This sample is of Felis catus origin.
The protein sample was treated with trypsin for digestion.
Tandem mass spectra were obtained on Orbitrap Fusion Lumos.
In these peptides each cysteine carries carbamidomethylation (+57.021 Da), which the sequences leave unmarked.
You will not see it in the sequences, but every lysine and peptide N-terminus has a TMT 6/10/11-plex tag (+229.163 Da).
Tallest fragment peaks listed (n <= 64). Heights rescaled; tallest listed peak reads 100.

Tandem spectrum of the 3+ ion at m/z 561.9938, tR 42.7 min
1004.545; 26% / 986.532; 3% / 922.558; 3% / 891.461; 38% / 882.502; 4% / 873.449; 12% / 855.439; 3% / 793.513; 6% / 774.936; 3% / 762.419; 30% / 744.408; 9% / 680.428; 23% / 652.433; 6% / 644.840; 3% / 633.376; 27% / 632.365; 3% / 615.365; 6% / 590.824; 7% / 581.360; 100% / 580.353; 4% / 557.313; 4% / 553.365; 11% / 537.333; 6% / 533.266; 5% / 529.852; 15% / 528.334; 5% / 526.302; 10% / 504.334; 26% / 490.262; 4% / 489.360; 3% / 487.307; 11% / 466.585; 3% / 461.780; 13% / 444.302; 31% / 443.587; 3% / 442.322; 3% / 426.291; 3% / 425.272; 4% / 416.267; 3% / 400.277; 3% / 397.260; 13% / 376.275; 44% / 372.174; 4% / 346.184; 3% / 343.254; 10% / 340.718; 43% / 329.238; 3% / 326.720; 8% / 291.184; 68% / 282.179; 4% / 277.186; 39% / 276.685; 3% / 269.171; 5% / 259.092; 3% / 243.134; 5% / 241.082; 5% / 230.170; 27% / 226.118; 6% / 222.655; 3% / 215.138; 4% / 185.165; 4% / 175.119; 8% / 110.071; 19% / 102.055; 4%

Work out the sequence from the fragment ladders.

Given a precursor m/z of 561.9938 and a charge of 3+, the neutral mass equals 1682.960 Da.

y ions read from the C-terminal end; the starting point is water plus a proton (19.018):
y1 376.275: +357.257 = K(+229.16)
y2 504.334: +128.059 = Q
y3 633.376: +129.042 = E
y4 762.419: +129.043 = E
y5 891.461: +129.042 = E
y6 1004.545: +113.084 = L/I
The whole peptide (MH+) lies 679.42 above the last y ion, matching a gap that this step does not resolve

Take a proton (1.007) as the start and read the b series from the N-terminus:
b1 343.254: +342.247 = L/I with the terminal +229.16
b2 444.302: +101.048 = T
b3 581.360: +137.058 = H
b4 680.428: +99.068 = V
b5 793.513: +113.085 = L/I
b6 922.558: +129.045 = E

This spectrum was matched to LTHVLEEEQK, which has a computed mass of 1682.961 Da. The steps do not tell L from I, so the letters chosen there are not shown by the ladders.

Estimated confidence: very high
Ion assignments:
- immonium E, 102.06
- immonium H, 110.07
- int LE-CO, 215.14
- intact tag, 230.17
- int EE-H2O, 241.08
- int LE, 243.13
- int EE, 259.09
- b3-H2O^2+, 282.18
- b3^2+, 291.18
- b4^2+, 340.72
- b1, 343.25
- int LEE, 372.17
- y1, 376.28
- b5^2+, 397.26
- b2-H2O, 426.29
- b2, 444.30
- b6^2+, 461.78
- y2-NH3, 487.31
- y2, 504.33
- b7^2+, 526.30
- a3, 553.37
- b3, 581.36
- b8^2+, 590.82
- y3-H2O, 615.37
- y3, 633.38
- a4, 652.43
- b4, 680.43
- y4-H2O, 744.41
- y4, 762.42
- b5, 793.51
- y5-H2O, 873.45
- y5, 891.46
- b6, 922.56
- y6-H2O, 986.53
- y6, 1004.55